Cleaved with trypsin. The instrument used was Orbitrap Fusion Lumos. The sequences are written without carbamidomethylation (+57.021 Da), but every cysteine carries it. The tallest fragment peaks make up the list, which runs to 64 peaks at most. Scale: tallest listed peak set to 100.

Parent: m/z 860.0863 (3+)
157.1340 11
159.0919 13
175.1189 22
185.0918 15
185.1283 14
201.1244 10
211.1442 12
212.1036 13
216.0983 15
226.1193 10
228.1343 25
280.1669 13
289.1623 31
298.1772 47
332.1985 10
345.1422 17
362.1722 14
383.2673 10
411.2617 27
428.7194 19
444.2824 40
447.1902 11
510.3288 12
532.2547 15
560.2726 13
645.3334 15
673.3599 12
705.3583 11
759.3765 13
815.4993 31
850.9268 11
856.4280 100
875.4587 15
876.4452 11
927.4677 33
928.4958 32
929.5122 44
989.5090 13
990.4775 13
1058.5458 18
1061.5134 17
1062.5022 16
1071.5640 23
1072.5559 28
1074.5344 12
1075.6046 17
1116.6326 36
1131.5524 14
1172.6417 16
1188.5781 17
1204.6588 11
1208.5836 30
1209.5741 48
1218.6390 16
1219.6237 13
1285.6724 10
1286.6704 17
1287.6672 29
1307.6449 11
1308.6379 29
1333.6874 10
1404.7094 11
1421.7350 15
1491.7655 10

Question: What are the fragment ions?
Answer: 175.1189 -> y1+ | 289.1623 -> y2+ | 532.2547 -> y4+ | 645.3334 -> y5+ | 759.3765 -> y6+ | 856.4280 -> y7+ | 428.7194 -> y7++ | 927.4677 -> y8+ | 1074.5344 -> y9+ | 1131.5524 -> y10+ | 1188.5781 -> y11+ | 876.4452 -> b8+

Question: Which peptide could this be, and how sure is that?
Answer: EKYGIDAVNVGDEGGFAPNIQDNR - 90%

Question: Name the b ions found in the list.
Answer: b8.

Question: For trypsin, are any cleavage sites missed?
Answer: Uncut after K2; total 1.

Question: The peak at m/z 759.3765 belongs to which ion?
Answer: That's y6+ at m/z 759.3765, in other words the last 6 residues (NIQDNR), charge 1+.

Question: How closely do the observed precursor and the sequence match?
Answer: m/z calculated: 860.0771. Resulting error: +10.7 ppm.